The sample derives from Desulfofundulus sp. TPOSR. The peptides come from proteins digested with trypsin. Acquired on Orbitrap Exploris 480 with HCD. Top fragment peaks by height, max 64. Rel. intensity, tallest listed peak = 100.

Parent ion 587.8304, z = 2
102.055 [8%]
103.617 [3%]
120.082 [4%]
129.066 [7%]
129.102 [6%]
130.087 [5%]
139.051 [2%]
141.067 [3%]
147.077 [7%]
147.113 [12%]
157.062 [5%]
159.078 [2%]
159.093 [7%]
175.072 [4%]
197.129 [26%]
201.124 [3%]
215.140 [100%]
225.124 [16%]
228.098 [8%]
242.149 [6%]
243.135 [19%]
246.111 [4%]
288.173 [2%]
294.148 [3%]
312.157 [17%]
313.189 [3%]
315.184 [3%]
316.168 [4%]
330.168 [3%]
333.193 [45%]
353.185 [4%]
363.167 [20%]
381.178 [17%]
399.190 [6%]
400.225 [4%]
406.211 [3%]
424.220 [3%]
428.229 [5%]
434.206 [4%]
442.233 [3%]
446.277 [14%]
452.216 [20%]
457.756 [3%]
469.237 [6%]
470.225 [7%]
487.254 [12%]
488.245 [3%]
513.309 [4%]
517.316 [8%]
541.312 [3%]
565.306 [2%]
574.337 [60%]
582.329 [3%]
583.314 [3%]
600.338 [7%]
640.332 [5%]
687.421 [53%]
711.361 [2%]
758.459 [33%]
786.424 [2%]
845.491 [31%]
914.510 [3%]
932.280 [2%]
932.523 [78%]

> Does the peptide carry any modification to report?
The answer is no.

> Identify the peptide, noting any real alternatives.
ELSSALGAIWK
Confidence in the match: firm, 99%

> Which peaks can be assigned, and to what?
102.055: a1+; 129.066: GA internal; 129.102: y1-H2O+; 130.087: y1-NH3+; 141.067: SA-H2O internal; 147.077: SS-CO internal; 147.113: y1+; 157.062: SS-H2O internal; 159.078: SA internal; 159.093: imm(W); 175.072: SS internal; 201.124: LS internal; 215.140: a2+; 225.124: b2-H2O+; 228.098: SSA-H2O internal; 242.149: ALG internal; 243.135: b2+; 246.111: SSA internal; 312.157: b3-H2O+; 313.189: ALGA internal; 315.184: y2-H2O+; 316.168: y2-NH3+; 330.168: b3+; 333.193: y2+; 399.190: b4-H2O+; 428.229: GAIW internal; 446.277: y3+; 457.756: y9-H2O++; 470.225: b5-H2O+; 517.316: y4+; 574.337: y5+; 583.314: b6-H2O+; 640.332: b7-H2O+; 687.421: y6+; 758.459: y7+; 845.491: y8+; 914.510: y9-H2O+; 932.523: y9+

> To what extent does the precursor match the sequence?
m/z calculated: 587.8270. Resulting error: +5.8 ppm.

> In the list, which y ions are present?
y1, y2, y3, y4, y5, y6, y7, y8 and y9.